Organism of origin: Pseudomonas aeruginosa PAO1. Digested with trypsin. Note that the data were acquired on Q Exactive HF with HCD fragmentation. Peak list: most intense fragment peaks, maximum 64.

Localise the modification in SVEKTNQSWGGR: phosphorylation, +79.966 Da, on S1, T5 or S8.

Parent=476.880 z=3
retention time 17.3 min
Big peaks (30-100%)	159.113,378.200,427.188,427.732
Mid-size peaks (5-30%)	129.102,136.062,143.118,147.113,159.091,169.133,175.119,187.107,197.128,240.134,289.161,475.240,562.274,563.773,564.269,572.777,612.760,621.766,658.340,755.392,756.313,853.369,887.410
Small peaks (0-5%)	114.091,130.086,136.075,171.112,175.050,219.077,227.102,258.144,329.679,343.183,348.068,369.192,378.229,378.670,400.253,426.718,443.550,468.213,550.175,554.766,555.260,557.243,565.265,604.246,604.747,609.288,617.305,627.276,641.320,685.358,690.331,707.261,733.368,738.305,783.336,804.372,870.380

T5 is the site: SVEKT[+79.9663]NQSWGGR. Agreement with y5 at 562.274, y6 at 690.331 and y7 at 804.372 is found for T5 but not for S8. The ions b2 at 187.107, y9^2 at 557.243 and y10^2 at 621.766 fit T5 and not S1.

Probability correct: 0.99
Peak labels:
ion	m/z
imm W	159.09
a2	159.11
y1	175.12
b2	187.11
y3	289.16
y4	475.24
y9^2	557.24
y5	562.27
y10-H3PO4^2	572.78
y10-H2O^2	612.76
y10^2	621.77
b6-H3PO4	641.32
y6	690.33
y7	804.37
y8-H3PO4	887.41